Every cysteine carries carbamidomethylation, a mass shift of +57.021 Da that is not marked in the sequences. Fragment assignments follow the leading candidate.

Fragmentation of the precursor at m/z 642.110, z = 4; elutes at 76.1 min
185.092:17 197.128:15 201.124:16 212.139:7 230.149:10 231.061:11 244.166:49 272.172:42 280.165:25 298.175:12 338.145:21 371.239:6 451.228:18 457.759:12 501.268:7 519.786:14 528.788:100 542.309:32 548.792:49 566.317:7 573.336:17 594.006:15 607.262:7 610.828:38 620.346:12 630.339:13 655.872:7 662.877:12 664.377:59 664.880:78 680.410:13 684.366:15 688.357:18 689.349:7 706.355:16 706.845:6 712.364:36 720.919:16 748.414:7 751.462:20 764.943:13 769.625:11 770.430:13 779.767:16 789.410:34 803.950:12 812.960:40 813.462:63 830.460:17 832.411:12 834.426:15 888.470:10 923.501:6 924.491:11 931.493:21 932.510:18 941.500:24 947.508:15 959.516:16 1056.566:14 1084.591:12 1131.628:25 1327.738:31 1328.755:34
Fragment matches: 244.166 (y2); 630.339 (y5); 830.460 (y7); 931.493 (y8); 1131.628 (y10); 566.317 (y10 2+); 1327.738 (y12); 664.377 (y12 2+); 720.919 (y13 2+); 812.960 (y15 2+); 542.309 (y15 3+); 230.149 (b2); 941.500 (b9); 519.786 (b10 2+); 655.872 (y12-NH3 2+); 803.950 (y15-H2O 2+); 212.139 (b2-H2O); 923.501 (b9-H2O); 924.491 (b9-NH3); 610.828 (b12-H2O 2+); 280.165 (int(PSL-H2O)); 298.175 (int(PSL)); 664.880 (y12 2+ isotope); 813.462 (y15 2+ isotope)
Proposed peptides:
1. KTPNKESGVPSLPVSLTSIKEEPK 90%
Mods: none
Calculated monoisotopic mass: 2564.4061 Da
Intensity explained: 45%
Cleavages seen: 10 of 23
Measured neutral mass: 2564.411 Da
Order not fixed by the main ion series: K1-T2, P3-V9, P13-V14, S15-L16, S18-I19, K20-E22, P23-K24

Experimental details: Sample source (organism): Homo sapiens. Sample details: strain: COLO320. The proteins underwent trypsin digestion. Tandem mass spectra were obtained by HCD.